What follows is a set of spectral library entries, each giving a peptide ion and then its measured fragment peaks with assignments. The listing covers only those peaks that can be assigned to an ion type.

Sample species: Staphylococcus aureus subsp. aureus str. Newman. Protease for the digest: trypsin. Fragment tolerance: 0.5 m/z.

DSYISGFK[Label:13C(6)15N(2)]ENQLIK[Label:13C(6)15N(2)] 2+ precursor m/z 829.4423
348.19 28 b3-H2O
366.11 12 b3
479.31 7 b4
590.41 26 y10^2
623.45 10 b6 or y5
639.44 16 b11^2
646.74 39 y11^2
734.55 12 y6-H2O
752.56 29 y6
771.90 74 y13^2
888.58 34 y7
1035.66 25 y8 or b9
1092.77 59 y9
1093.82 10 y9 13C
1149.63 7 b10
1161.68 8 y10-H2O
1179.76 100 y10
1180.85 14 y10 13C
1277.74 8 b11
1292.85 7 y11
1390.87 10 b12
1503.88 18 b13
1504.92 7 b13 13C
Confidence in the match: firm

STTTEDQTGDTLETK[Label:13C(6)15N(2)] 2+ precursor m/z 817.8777
256.14 9 y2
367.25 16 y3-H2O
373.16 13 b4-H2O
385.14 17 y3
498.29 18 y4
502.26 13 b5-H2O
599.42 30 y5
617.31 9 b6-H2O
635.25 12 b6
673.38 16 y12^2
723.78 64 y13^2
753.42 30 y7-H2O
771.44 82 y7
864.44 21 b8
872.45 75 y8
982.64 9 y9-H2O
983.52 13 y9-NH3
1000.55 24 y9
1036.38 21 b10
1097.55 16 y10-H2O
1115.57 100 y10
1116.71 7 y10 13C
1137.52 12 b11
1226.63 7 y11-H2O
1232.63 16 b12-H2O
1244.61 38 y11
1250.55 20 b12
1327.73 8 y12-H2O
1345.67 28 y12
1361.61 11 b13-H2O
1379.73 22 b13
1446.75 10 y13
1462.72 8 b14-H2O
1480.65 7 b14
Confidence in the match: firm

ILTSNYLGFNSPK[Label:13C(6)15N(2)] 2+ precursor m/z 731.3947
328.31 5 b3
339.18 7 y3
453.35 8 y4
511.38 4 b5-H2O
512.34 5 b5-NH3
529.40 5 b5
600.54 17 y5
618.36 25 y11^2
657.41 70 y6
692.52 15 b6
722.36 100 prec-H2O^2
770.48 65 y7
787.55 15 b7-H2O
805.52 7 b7
844.55 4 b8-H2O
933.57 34 y8
1047.60 22 y9
1105.75 6 b10-H2O
1123.65 7 b10
1134.59 24 y10
1193.69 5 b11-NH3
1210.59 6 b11
1218.71 4 y11-NH3
1235.70 56 y11
Confidence in the match: firm